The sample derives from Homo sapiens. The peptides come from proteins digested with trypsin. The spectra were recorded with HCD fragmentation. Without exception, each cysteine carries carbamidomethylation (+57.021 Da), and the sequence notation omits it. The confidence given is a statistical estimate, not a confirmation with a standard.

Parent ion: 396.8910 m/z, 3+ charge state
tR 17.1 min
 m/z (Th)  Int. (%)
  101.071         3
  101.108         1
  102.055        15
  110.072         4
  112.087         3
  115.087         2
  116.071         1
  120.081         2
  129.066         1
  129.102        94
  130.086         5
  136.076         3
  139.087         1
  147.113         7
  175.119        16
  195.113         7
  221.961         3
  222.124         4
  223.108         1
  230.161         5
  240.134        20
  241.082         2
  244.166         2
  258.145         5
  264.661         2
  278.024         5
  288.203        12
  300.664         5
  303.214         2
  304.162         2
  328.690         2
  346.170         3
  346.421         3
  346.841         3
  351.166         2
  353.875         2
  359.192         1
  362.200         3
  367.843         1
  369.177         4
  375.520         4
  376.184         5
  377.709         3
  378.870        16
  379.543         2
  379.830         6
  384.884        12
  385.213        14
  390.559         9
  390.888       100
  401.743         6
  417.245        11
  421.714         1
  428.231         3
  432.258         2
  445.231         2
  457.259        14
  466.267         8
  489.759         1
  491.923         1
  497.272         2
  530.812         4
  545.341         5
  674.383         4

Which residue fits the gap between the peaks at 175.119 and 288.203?
A gap of 113.084 fits leucine or isoleucine (L/I), residue mass 113.084.

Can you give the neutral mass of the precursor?
1187.651 Da [(m/z − 1.00728) × 3].

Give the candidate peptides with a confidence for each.
EKEKEKELR (confident, 99%)

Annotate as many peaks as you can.
101.11 is imm(K) | 102.06 is a1 | 112.09 is imm(R-NH3) | 175.12 is y1 | 240.13 is b2-H2O | 258.15 is b2 | 264.66 is y4-NH3++ | 288.20 is y2 | 328.69 is y5-H2O++ | 353.88 is y8+++ | 359.19 is a3 | 369.18 is b3-H2O | 377.71 is b6-H2O++ | 390.89 is precursor-H2O+++ | 401.74 is y6++ | 417.25 is y3 | 457.26 is y7-H2O++ | 466.27 is y7++ | 497.27 is b4-H2O | 545.34 is y4 | 674.38 is y5